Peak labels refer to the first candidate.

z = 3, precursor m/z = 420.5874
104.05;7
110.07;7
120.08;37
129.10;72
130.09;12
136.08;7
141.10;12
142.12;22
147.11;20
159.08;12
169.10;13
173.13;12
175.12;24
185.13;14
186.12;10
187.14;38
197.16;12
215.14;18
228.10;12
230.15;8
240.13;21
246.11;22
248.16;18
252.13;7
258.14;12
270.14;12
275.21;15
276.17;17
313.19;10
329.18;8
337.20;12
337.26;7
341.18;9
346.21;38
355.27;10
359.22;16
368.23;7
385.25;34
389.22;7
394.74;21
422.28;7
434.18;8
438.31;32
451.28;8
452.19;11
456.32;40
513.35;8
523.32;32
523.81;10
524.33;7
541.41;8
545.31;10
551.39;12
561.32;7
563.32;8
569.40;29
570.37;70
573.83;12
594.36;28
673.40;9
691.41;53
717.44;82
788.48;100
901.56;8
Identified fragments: y7 = 788.48; y6 = 717.44; y5 = 570.37; a2 = 187.14; imm F = 120.08; y3 = 385.25; y1 = 175.12; int(TGS) = 246.11; y7++ = 394.74; int(GSI-H2O) = 240.13; b2 = 215.14; y6++ = 359.22; int(IA) = 185.13; int(TGS-H2O) = 228.10; y11++ = 573.83; int(TG) = 159.08; int(GSI) = 258.14; int(GK) = 186.12; b4-H2O = 341.18; y8 = 901.56; int(GSIA) = 329.18; y8++ = 451.28; y4 = 513.35; y3-NH3 = 368.23; int(IAFG) = 389.22
Plausible peptides:
1. ITGSIAFGKPLR [0.99]
Chemical formula: C58H98N16O15 | Calculated monoisotopic mass: 1258.7398 Da | Matched intensity: 48% | Bonds covered: 9 of 11 | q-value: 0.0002 | Neutral mass: 1258.740 Da | Order not shown by the fragments: G3-S4, P10-L11
Probable second peptide in the scan: KLLTIPATFKK (3+, m/z 420.61): y1 = 147.11; y2 = 275.21; b3 = 355.27; y3 = 422.28; b4 = 456.32; b5 = 569.40; y5 = 594.36; y6 = 691.41

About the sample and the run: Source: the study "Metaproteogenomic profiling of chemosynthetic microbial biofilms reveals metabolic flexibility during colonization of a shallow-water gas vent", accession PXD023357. Metaproteogenomic study of filamentous chemosynthetic microbial biofilms at a shallow-water CO2/H2S gas vent, comparing a young biofilm (grown 4 days on glass slides) with an established filament community on rocks. One sample of each stage was analysed by label-free metaproteomics, with metagenomes used for protein identification. The protease used was trypsin.